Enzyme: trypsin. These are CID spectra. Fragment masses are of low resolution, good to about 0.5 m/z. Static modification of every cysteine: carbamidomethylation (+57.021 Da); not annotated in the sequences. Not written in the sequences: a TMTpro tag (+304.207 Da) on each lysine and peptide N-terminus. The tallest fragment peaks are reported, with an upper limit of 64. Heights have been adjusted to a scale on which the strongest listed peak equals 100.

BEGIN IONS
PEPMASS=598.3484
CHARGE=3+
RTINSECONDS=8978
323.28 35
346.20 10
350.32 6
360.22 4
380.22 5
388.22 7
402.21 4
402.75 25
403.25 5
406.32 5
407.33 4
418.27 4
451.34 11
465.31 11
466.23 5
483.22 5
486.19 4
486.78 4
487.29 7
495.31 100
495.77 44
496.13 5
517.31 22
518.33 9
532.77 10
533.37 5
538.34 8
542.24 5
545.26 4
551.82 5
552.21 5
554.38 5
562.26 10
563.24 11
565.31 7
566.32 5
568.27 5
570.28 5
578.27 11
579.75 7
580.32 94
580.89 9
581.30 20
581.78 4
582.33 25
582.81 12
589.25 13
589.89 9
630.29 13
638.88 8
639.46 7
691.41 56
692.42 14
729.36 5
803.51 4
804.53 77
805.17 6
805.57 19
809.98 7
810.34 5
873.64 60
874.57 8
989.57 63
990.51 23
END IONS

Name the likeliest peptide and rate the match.
LCLLPYVLENVR (prob. 0.99)

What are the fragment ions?
495.31 y8^2
804.53 b4
989.57 y8
691.41 b3
582.33 b7^2
402.75 b4^2
990.51 y8 13C
517.31 y4
692.42 b3 13C
630.29 y5
451.34 b5^2
578.27 b2
346.20 b3^2
532.77 b6^2
518.33 y4 13C
638.88 b8^2
809.98 b11^2
388.22 y3
551.82 y9^2
729.36 y6
418.27 b1

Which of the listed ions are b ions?
b1, b2, b3, b4, b5, b6, b7, b8 and b11.